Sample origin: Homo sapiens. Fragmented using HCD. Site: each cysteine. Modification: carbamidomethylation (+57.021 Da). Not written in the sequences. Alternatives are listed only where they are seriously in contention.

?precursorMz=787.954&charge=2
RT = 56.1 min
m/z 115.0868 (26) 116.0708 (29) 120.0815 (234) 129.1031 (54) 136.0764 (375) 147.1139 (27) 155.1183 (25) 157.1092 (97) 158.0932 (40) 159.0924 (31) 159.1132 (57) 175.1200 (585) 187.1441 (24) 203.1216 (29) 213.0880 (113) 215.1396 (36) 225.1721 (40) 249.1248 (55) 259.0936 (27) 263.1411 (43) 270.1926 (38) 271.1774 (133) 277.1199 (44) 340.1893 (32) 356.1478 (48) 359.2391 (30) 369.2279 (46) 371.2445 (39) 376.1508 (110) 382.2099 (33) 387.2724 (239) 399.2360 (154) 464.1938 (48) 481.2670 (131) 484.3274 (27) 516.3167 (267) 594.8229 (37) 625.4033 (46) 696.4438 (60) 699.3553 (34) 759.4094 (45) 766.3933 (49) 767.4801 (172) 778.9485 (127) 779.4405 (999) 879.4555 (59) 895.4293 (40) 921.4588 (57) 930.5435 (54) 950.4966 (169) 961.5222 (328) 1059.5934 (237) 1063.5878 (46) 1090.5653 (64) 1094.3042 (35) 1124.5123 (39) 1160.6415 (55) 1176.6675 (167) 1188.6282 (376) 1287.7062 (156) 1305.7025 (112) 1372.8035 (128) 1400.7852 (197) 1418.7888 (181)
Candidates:
1) RLELLAAYEEVIR, 0.99
Modified residues: none
Monoisotopic mass: 1573.8828 Da
Matched intensity: 71%
Cleavages seen: 12 of 12
Observed mass: 1573.893 Da
Fragment annotation: 136.0764 = immonium Y | 157.1092 = y1-H2O | 158.0932 = y1-NH3 | 175.1200 = y1 | 259.0936 = internal-EE | 270.1926 = b2 | 271.1774 = y2-NH3 | 371.2445 = a3 | 382.2099 = b3-NH3 | 387.2724 = y3 | 399.2360 = b3 | 516.3167 = y4 | 594.8229 = b10²⁺ | 625.4033 = b5 | 696.4438 = b6 | 767.4801 = b7 | 778.9485 = parent-H2O²⁺ | 779.4405 = parent-NH3²⁺ | 879.4555 = y7 | 930.5435 = b8 | 950.4966 = y8 | 1059.5934 = b9 | 1063.5878 = y9 | 1160.6415 = a10 | 1176.6675 = y10 | 1188.6282 = b10 | 1287.7062 = b11 | 1305.7025 = y11 | 1400.7852 = b12 | 1418.7888 = y12